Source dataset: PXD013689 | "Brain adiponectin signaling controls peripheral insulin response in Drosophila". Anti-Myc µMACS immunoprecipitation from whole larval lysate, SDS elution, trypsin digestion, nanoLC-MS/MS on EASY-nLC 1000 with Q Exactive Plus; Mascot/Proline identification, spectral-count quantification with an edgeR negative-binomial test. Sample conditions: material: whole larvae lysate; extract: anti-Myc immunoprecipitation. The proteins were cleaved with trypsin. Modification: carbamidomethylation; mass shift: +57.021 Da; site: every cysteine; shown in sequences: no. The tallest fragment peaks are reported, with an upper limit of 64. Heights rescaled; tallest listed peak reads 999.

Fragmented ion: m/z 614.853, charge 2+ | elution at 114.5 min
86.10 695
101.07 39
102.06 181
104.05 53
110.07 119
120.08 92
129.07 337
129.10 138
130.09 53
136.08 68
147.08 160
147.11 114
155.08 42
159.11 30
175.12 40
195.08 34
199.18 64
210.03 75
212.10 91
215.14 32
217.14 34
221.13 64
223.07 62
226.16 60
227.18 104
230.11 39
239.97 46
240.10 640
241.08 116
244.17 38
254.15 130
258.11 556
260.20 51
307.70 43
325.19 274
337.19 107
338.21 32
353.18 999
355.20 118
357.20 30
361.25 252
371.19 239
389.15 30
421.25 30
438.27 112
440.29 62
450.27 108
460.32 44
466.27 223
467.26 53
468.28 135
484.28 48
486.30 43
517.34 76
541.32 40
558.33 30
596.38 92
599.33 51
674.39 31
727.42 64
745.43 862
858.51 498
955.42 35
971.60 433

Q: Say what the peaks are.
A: 147.11 -> y1; 260.20 -> y2; 361.25 -> y3; 460.32 -> y4; 517.34 -> y5; 307.70 -> y6++; 745.43 -> y7; 858.51 -> y8; 971.60 -> y9; 258.11 -> b2; 371.19 -> b3; 484.28 -> b4; 129.10 -> y1-H2O; 130.09 -> y1-NH3; 596.38 -> y6-H2O; 727.42 -> y7-H2O; 421.25 -> y8-NH3++; 541.32 -> y10-H2O++; 240.10 -> b2-H2O; 241.08 -> b2-NH3; 353.18 -> b3-H2O; 466.27 -> b4-H2O; 102.06 -> a1; 230.11 -> a2; 155.08 -> int PG; 199.18 -> int LL-CO; 215.14 -> int TL; 227.18 -> int LL; 254.15 -> int PGV; 355.20 -> int PGVT; 468.28 -> int PGVTL; 86.10 -> L/I immonium; 101.07 -> Q immonium; 104.05 -> M immonium

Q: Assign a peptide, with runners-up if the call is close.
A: EQLLMPGVTLK
Match probability: 99%